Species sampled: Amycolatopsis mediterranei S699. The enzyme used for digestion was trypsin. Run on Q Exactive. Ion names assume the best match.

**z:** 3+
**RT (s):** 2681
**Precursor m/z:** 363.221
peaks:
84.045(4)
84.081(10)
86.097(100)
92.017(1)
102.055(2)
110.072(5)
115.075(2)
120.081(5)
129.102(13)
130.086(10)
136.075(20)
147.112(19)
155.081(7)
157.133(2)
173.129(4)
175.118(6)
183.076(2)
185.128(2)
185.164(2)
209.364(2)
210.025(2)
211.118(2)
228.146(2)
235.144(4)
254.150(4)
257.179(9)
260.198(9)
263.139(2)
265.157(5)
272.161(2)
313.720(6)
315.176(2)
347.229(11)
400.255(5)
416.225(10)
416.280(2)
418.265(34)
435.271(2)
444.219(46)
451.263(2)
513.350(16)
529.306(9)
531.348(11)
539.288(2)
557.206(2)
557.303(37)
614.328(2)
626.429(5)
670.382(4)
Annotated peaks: 147.112 -> y1, 260.198 -> y2, 347.229 -> y3, 418.265 -> y4, 531.348 -> y5, 228.146 -> b2, 315.176 -> b3, 444.219 -> b4, 557.303 -> b5, 670.382 -> b6, 129.102 -> y1-H2O, 130.086 -> y1-NH3, 400.255 -> y4-H2O, 626.429 -> y6-H2O, 211.118 -> b2-NH3, 539.288 -> b5-H2O, 416.225 -> a4, 529.306 -> a5, 157.133 -> internal-LA-CO, 185.128 -> internal-LA, 254.150 -> internal-LAS-H2O, 272.161 -> internal-LAS, 84.045 -> immonium E-H2O, 84.081 -> immonium K-NH3, 86.097 -> immonium L/I, 102.055 -> immonium E
Best candidate: ARSELLASIK (99%)
Mods: none
Molecular formula: C47H86N14O15
Monoisotopic mass: 1086.6397 Da
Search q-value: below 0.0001
Species: Amycolatopsis mediterranei
Precursor neutral mass: 1086.641 Da
Residues whose order the peaks leave open: A1-R2